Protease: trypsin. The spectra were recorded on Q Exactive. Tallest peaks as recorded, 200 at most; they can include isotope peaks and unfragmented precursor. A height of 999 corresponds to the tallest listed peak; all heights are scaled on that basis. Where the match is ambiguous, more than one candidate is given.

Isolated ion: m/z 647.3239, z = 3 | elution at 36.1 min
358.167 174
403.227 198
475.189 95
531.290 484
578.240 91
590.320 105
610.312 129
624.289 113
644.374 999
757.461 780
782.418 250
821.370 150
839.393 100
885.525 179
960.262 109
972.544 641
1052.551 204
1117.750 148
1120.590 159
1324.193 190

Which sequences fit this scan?
- IDEFTSQM(+15.99)SQLLQVER | 0.99

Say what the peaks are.
| m/z | ion |
|---|---|
| 358.17 | b3 |
| 403.23 | y3 |
| 531.29 | y4 |
| 644.37 | y5 |
| 757.46 | y6 |
| 821.37 | b7 |
| 885.53 | y7 |
| 972.54 | y8 |

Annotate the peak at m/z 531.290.
The annotation at m/z 531.290 is y4, which stands for the last 4 residues (QVER), charge 1+.